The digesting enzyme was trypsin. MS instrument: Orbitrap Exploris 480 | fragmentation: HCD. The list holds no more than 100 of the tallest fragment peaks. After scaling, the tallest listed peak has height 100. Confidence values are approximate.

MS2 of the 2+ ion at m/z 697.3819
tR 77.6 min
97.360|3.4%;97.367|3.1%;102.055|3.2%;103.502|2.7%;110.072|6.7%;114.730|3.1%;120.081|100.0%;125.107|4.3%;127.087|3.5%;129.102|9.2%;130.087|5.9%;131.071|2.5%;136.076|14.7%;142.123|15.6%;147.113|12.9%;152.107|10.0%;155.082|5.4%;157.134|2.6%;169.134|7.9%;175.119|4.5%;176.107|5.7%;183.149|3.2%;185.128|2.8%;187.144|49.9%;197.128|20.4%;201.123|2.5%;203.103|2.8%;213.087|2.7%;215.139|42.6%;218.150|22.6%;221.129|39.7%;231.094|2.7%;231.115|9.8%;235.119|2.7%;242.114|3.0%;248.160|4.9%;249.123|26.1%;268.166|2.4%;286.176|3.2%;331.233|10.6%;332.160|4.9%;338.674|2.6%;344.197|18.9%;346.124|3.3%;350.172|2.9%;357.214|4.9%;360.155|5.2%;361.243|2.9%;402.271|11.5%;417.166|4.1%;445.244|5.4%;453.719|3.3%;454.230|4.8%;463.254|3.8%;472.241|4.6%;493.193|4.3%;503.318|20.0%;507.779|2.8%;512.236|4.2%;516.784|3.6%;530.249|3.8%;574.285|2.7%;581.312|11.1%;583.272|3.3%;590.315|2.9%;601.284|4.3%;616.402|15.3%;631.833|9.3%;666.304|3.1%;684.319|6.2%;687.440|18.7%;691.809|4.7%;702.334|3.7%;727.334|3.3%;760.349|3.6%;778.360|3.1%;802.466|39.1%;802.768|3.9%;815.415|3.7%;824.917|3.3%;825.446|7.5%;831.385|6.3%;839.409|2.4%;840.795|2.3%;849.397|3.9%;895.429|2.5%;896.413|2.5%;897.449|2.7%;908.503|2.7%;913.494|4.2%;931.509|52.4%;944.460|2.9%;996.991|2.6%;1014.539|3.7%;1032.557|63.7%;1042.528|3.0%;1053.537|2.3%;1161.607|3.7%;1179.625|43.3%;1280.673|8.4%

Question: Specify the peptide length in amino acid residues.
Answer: 13 residues in total.

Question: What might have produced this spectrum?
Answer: LTFTEDALTAIAK
Confidence: secure

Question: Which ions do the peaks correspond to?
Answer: 147.113 -> y1 +K, 218.150 -> y2 +A, 331.233 -> y3 +I, 402.271 -> y4 +A, 503.318 -> y5 +T, 616.402 -> y6 +L, 687.440 -> y7 +A, 802.466 -> y8 +D, 931.509 -> y9 +E, 1032.557 -> y10 +T, 516.784 -> y10(2+), 1179.625 -> y11 +F, 590.315 -> y11(2+), 1280.673 -> y12 +T, 215.139 -> b2 +LT, 463.254 -> b4 +FT, 778.360 -> b7 +EDA, 129.102 -> y1-H2O, 130.087 -> y1-NH3, 201.123 -> y2-NH3, 913.494 -> y9-H2O, 1014.539 -> y10-H2O, 507.779 -> y10-H2O(2+), 1161.607 -> y11-H2O, 581.312 -> y11-H2O(2+), 631.833 -> y12-H2O(2+), 197.128 -> b2-H2O, 344.197 -> b3-H2O, 445.244 -> b4-H2O, 574.285 -> b5-H2O, 760.349 -> b7-H2O, 187.144 -> a2, 157.134 -> internal AL-CO, 185.128 -> internal AL, 221.129 -> internal TF-CO, 249.123 -> internal TF, 268.166 -> internal ALT-H2O, 286.176 -> internal ALT, 332.160 -> internal TFT-H2O, 346.124 -> internal TED, 350.172 -> internal TFT, 357.214 -> internal ALTA, 493.193 -> internal FTED, 102.055 -> Imm-E, 120.081 -> Imm-F

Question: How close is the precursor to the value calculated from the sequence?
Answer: The error is -0.6 ppm, given a calculated m/z of 697.3823.

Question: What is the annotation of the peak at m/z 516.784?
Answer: m/z 516.784 represents y10(2+), namely the last 10 residues (TEDALTAIAK), charge 2+.

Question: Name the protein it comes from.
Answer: ATP-dependent Clp protease ATP-binding subunit ClpX (clpX, A1B1H7), residues 344 to 356.